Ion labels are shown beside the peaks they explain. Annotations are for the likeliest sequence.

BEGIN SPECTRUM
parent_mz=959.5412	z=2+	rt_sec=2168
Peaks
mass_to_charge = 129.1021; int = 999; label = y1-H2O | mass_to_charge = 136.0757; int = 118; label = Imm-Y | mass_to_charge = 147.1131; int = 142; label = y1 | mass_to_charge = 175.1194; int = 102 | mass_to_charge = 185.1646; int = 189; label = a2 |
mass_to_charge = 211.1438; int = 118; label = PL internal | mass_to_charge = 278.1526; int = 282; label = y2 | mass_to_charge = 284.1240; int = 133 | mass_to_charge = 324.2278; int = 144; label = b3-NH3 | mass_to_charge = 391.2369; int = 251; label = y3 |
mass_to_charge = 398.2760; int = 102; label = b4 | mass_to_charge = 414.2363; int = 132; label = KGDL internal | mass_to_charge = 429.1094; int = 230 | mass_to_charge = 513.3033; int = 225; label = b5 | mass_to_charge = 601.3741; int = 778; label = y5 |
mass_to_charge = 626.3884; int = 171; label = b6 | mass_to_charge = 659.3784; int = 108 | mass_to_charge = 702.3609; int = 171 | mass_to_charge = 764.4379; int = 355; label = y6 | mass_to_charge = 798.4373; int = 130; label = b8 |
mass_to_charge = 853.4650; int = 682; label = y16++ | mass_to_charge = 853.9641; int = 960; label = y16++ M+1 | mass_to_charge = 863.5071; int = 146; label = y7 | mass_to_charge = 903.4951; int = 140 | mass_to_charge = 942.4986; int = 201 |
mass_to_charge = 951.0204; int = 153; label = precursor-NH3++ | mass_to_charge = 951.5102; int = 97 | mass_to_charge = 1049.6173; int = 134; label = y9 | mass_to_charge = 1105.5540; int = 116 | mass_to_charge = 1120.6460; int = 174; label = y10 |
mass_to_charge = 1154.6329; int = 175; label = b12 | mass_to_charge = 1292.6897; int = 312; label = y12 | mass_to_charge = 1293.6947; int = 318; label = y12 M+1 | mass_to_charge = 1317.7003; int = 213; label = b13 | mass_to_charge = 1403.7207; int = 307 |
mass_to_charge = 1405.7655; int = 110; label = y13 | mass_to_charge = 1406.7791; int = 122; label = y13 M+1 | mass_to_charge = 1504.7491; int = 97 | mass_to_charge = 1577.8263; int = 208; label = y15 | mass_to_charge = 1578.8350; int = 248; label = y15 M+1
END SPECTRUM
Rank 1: LVKGDLGDASVVYPLLMK (high, 99%)
Mods: none
Theoretical neutral mass: 1917.0645 Da
Mass error: +1.7 ppm
Intensity explained: 83%
Cleavages seen: 13 of 17
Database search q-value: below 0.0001
Protein: UDP-glucose 4-epimerase (Amuc_1125, B2UR66)
Position in protein: 48-65
Residues the ladder does not order: L1-V2, G7-D8, S10-V11, P14-L15

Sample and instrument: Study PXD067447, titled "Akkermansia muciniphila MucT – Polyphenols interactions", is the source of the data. Species: Akkermansia muciniphila ATCC BAA-835. Enzyme: trypsin. Note that the data were acquired on Orbitrap Exploris 480 with HCD fragmentation.